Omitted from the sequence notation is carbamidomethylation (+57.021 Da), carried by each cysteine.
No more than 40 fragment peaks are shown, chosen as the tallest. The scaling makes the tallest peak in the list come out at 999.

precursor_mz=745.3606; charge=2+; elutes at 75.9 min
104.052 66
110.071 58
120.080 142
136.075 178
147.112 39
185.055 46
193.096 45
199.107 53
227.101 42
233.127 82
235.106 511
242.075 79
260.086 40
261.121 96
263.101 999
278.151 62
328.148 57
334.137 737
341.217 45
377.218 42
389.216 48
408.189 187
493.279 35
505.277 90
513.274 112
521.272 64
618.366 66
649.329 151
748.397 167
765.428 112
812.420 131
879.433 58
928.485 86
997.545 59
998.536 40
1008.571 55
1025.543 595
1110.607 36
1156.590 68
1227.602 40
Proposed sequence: DFAMPYFIQVMK (confidence 0.99)
Molecular formula: C71H104N14O17S2
Calculated mass: 1488.7145 Da
Explained intensity: 83%
Source protein: Clathrin heavy chain 1 (CLTC, Q00610)
Protein positions: 1593-1604
Protein's organism: Homo sapiens
Stretches of unproven order: D1-F2
Fragment annotation: {"y1": 147.112, "y2": 278.151, "y3": 377.218, "y4": 505.277, "y5": 618.366, "y6": 765.428, "y7": 928.485, "y8": 1025.543, "y8(2+)": 513.274, "y9": 1156.590, "b2": 263.101, "b3": 334.137, "y2-17": 261.121, "y6-17": 748.397, "a2": 235.106, "internal-IQV": 341.217, "internal-FIQ": 389.216, "internal-PYF": 408.189, "internal-PYFI": 521.272, "internal-PYFIQ": 649.329, "imm(M)": 104.052, "imm(F)": 120.080, "imm(Y)": 136.075}

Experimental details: Origin (species): Homo sapiens. The sample: strain: HCA2-hTert; material: primary fibroblasts; genotype: wild type; treatment: heavy SILAC labeling (13C6 Arg, 13C6 Lys); time: 4 days of labeling; medium: SILAC MEM with 15% dialyzed FBS; setting: confluent quiescent culture; fraction: 7. MS2 fragmentation method: HCD.